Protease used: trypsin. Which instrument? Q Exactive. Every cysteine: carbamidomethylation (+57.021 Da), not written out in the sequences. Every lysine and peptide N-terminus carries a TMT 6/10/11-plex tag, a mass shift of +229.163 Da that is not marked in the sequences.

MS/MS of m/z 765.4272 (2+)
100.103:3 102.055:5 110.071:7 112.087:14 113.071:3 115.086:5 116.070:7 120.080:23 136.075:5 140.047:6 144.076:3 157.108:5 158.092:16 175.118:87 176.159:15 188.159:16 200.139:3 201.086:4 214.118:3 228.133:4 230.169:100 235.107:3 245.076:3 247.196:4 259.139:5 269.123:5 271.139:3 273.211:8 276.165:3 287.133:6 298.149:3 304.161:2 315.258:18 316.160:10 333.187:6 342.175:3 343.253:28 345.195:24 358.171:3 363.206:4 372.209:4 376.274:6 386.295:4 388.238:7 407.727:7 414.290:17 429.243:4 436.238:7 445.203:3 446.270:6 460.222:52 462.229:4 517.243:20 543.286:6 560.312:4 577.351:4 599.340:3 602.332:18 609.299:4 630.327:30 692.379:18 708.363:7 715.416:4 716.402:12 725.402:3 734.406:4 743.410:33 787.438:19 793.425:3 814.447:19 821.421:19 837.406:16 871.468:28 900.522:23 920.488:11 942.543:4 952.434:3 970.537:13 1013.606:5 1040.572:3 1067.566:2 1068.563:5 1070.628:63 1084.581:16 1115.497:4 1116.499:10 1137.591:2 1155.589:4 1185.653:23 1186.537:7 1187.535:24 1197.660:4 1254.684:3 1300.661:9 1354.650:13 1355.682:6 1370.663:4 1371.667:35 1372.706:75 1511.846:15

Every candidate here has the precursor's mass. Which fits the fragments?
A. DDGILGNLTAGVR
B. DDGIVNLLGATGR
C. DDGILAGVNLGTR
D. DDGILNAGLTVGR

C, that is, DDGILAGVNLGTR. In terms of matched b and y ions, the counts are 11 for A, 11 for B, 22 for C and 11 for D.

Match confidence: 0.99
Annotated peaks: 230.169: tag ion, 175.118: y1, 1070.628: y11, 460.222: b2, 743.410: b5, 630.327: b4, 871.468: b7, 345.195: b1, 900.522: y9, 1185.653: y12, 517.243: b3, 814.447: b6, 787.438: y8, 602.332: a4, 1084.581: b9, 158.092: y1-NH3, 112.087: imm R-NH3, 970.537: b8, 716.402: y7, 316.160: y3-NH3, 446.270: y4, 543.286: y5-NH3, 333.187: y3, 259.139: y2-NH3, 1013.606: y10, 157.108: y1-H2O, 560.312: y5, 429.243: y4-NH3, 715.416: a5, 942.543: a8, 1197.660: b10, 228.133: internal NL, 271.139: internal GVN, 200.139: internal NL-CO, 1254.684: b11, 276.165: y2, 725.402: b5-H2O, 342.175: internal AGVN, 214.118: internal VN